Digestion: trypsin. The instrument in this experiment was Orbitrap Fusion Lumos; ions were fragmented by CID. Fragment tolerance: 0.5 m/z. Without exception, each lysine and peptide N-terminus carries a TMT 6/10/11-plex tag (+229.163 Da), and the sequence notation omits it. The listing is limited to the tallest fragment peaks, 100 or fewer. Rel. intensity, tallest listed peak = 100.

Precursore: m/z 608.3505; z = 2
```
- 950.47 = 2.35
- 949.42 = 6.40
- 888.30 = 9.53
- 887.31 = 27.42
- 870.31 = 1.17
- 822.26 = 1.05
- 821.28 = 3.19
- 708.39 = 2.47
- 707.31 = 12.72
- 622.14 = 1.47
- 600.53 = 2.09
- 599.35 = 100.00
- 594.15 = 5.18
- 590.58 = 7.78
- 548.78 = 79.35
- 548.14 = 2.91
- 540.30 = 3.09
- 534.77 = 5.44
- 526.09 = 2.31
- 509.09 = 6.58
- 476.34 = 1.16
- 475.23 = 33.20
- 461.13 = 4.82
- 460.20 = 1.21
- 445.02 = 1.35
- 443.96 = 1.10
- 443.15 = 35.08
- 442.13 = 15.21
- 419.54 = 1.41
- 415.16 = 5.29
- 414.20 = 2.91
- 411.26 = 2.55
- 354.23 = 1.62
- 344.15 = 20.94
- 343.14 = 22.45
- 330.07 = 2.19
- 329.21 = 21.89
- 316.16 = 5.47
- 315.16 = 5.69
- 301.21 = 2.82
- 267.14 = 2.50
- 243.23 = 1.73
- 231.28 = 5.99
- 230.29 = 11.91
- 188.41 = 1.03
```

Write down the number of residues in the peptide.
A total of 9 residues.

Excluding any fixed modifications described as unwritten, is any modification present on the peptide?
No modifications to list.

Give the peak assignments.
p-18^2 599.35, y8 887.31, b1 329.21, b5 707.31, y8+i 888.30, y4 509.09, b7 949.42, b4 594.15, b6 821.28, a1 301.21, y2 267.14, b5+i 708.39, b7+i 950.47, b6+i 822.26

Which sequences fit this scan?
VPPAINQFT, probability 0.99

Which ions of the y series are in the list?
y2, y4 and y8.